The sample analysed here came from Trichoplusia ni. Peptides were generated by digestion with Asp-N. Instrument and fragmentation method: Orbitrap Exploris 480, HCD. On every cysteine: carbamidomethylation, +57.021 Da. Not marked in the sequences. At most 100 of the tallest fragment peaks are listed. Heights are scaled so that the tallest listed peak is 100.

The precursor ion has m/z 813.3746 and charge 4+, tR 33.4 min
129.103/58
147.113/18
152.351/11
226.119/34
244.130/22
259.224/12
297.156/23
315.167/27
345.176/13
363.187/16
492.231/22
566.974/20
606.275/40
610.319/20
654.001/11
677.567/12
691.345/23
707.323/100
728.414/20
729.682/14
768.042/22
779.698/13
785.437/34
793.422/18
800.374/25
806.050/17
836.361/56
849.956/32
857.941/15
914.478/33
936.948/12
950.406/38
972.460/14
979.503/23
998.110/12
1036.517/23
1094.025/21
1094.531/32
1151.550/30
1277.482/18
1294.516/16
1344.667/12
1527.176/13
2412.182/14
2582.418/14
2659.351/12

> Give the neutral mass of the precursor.
A neutral mass of 3249.469 Da follows from (m/z − 1.00728) × 4.

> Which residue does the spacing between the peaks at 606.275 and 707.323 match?
Observed 101.048, residue mass 101.048, matched to threonine (T).

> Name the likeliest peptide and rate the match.
1) DKAVASKIRKEEVDEEEDDNNETNESEK, confident

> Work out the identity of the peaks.
y1-H2O 129.103
y1 147.113
b2-H2O 226.119
b2 244.130
b3-H2O 297.156
b3 315.167
y3-H2O 345.176
y3 363.187
y4 492.231
b15+++ 566.974
y5 606.275
b18+++ 691.345
y6 707.323
b19+++ 729.682
b14++ 785.437
y7 836.361
b15++ 849.956
b16++ 914.478
y8 950.406
b18++ 1036.517
b19++ 1094.025
b19++ 13C 1094.531
y11-NH3 1277.482
y11 1294.516

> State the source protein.
RE1-silencing transcription factor-like isoform X4 (LOC113493546, A0A7E5VGK3), residues 844 to 871.

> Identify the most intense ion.
mz=707.323; ion=y6; description=the last 6 residues (TNESEK), charge 1+